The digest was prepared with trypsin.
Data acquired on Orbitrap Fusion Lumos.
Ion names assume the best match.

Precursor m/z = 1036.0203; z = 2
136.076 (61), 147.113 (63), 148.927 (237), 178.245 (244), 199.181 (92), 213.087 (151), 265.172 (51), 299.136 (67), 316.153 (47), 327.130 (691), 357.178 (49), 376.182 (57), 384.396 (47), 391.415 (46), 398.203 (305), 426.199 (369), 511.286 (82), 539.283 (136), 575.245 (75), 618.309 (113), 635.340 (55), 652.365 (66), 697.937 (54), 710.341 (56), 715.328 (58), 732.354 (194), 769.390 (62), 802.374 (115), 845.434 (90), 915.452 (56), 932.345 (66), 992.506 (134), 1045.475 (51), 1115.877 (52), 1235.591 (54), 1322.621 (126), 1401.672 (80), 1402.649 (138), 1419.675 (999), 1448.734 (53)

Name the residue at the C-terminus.
Lysine [K].

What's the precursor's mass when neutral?
The neutral mass is 2070.026 Da, from (m/z − 1.00728) × 2.

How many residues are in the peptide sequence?
18 residues long.

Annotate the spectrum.
| m/z | ion |
|---|---|
| 147.11 | y1 |
| 376.18 | y3 |
| 618.31 | y5 |
| 732.35 | y6 |
| 845.43 | y7 |
| 992.51 | y8 |
| 1235.59 | y10 |
| 1322.62 | y11 |
| 1419.68 | y12 |
| 710.34 | y12(2+) |
| 652.37 | b6 |
| 715.33 | y6-17 |
| 1401.67 | y12-18 |
| 1402.65 | y12-17 |
| 635.34 | b6-17 |
| 199.18 | a2 |
| 213.09 | int(PD) |
| 299.14 | int(PSN) |
| 327.13 | int(PDN) |
| 357.18 | int(NLE) |
| 398.20 | int(NVPS) |
| 426.20 | int(PDNV) |
| 575.25 | int(PSNEF) |

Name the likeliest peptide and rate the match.
ILPDNVPSNEFLNLENDK
Probability: 0.99

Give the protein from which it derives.
Methionine--tRNA ligase (metG, A0A2M8TIC0), residues 322 to 339.

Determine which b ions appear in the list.
b6.

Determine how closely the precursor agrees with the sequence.
The calculated m/z comes out at 1036.0208, for an error of -0.4 ppm.